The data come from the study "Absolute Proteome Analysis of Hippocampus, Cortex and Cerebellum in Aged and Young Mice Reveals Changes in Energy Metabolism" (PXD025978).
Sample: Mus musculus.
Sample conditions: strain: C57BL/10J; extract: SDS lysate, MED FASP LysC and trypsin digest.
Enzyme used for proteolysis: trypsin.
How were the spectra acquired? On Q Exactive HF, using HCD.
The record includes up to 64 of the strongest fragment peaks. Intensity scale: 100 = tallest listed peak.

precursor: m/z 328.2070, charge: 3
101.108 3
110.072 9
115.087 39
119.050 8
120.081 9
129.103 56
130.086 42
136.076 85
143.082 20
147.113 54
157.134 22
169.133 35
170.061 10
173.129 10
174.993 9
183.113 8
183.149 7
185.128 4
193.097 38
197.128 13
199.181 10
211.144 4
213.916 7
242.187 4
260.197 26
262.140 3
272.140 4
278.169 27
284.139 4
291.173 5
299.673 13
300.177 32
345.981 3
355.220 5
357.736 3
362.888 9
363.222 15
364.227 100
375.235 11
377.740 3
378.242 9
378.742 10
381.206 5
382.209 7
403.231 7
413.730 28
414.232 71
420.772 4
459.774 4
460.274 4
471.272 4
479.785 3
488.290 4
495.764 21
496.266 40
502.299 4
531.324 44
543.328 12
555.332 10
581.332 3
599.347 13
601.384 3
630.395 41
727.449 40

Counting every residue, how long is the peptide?
Residues: 9.

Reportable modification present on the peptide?
No, there is none to report.

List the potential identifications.
1) AALPVIRDK (very high)

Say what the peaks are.
364.227: y6^2 | 129.103: y1-18 | 147.113: y1 | 531.324: y4 | 130.086: y1-17 | 630.395: y5 | 727.449: y6 | 115.087: a2 | 143.082: b2 | 355.220: y6-18^2 | 420.772: y7^2 | 262.140: y2 | 101.108: immonium K

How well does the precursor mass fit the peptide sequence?
From the calculated m/z, 328.2063, an error of +2.1 ppm follows.

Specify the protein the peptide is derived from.
Synergin gamma (Synrg, Q5SV85), residues 1097 to 1105.